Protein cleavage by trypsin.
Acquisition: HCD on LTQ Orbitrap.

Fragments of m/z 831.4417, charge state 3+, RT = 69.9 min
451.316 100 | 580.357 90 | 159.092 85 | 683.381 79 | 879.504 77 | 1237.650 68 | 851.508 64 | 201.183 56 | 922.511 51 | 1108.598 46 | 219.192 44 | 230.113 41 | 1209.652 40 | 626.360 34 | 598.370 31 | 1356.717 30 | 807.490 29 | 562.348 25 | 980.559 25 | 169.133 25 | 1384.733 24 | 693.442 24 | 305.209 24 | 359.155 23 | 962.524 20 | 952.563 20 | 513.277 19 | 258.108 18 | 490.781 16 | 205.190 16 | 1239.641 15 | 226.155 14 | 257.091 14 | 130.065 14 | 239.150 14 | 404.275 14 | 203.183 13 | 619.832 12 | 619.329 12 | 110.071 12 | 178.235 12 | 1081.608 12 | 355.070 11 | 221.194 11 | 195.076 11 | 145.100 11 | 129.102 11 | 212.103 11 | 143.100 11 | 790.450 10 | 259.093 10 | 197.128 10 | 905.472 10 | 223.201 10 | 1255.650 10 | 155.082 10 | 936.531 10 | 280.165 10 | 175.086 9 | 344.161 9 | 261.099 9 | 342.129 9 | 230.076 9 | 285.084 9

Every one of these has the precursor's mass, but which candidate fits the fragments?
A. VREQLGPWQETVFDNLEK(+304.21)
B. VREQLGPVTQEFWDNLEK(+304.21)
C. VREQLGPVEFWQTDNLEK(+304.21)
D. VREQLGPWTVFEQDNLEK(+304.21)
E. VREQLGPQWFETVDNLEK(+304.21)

Chosen: B (VREQLGPVTQEFWDNLEK(+304.21)). The counts of b and y ions that match are 9 for A, 17 for B, 10 for C, 9 for D and 9 for E.

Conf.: 99%
Peak annotations: 155.082 = internal GP, 159.092 = immonium W, 169.133 = internal PV-CO, 197.128 = internal PV, 212.103 = internal TQ-H2O, 230.076 = internal DN, 230.113 = internal TQ, 239.150 = b2-NH3, 258.108 = internal EQ, 305.209 = tag ion, 359.155 = internal TQE, 451.316 = y1, 490.781 = b9^2+, 513.277 = b4, 562.348 = y2-H2O, 580.357 = y2, 619.329 = b11^2+, 619.832 = b11^2+ isotope, 626.360 = b5, 683.381 = b6, 693.442 = y3, 790.450 = y4-NH3, 807.490 = y4, 851.508 = a8, 879.504 = b8, 905.472 = y12^2+, 922.511 = y5, 962.524 = b9-H2O, 980.559 = b9, 1108.598 = b10, 1209.652 = a11, 1237.650 = b11, 1255.650 = y7, 1356.717 = a12, 1384.733 = b12